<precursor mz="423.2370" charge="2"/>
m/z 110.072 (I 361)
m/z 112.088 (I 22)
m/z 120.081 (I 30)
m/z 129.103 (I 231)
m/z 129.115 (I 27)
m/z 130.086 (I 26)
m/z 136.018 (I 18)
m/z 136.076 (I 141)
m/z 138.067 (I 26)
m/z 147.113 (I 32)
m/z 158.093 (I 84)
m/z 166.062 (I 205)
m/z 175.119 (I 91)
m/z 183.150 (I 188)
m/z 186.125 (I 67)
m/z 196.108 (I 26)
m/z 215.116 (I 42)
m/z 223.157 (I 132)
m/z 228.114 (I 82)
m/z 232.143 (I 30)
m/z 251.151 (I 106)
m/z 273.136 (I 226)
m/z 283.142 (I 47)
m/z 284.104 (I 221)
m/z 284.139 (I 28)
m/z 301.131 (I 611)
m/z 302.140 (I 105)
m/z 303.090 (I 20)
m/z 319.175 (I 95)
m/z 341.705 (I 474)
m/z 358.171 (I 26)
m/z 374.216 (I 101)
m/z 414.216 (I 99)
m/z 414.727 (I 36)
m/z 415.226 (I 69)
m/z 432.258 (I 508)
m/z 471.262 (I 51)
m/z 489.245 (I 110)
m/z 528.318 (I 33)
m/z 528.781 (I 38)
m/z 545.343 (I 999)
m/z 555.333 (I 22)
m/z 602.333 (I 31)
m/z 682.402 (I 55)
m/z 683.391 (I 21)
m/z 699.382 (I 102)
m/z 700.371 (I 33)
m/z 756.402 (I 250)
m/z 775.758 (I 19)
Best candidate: YHILSGR
Match confidence: confident, 99%
Alternatives: none found
Elemental formula: C38H60N12O10; Calculated monoisotopic mass: 844.4555 Da; Error: +4.6 ppm; Intensity explained: 65%; Bonds covered: 6 of 6; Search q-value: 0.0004; Organism: Saccharomyces cerevisiae; Observed mass: 844.459 Da; Order not fixed by the main ion series: none
Assignments: y5 = 545.343; b2 = 301.131; y4 = 432.258; y6²⁺ = 341.705; imm H = 110.072; a2 = 273.136; imm Y = 136.076; internal HI-CO = 223.157; internal HI = 251.151; b3 = 414.216; y3 = 319.175; y1 = 175.119; y1-NH3 = 158.093; y6 = 682.402; y2-NH3 = 215.116; precursor-NH3²⁺ = 414.727; y5-NH3 = 528.318; y2 = 232.143; imm R = 129.115; imm R-NH3 = 112.088

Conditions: The specimen is from Saccharomyces cerevisiae. Conditions of this sample: material: mitochondria; genotype: wild type; method: Orbitrap Exploris 480, DDA positive mode. Digestion protease: trypsin. Acquired with HCD fragmentation.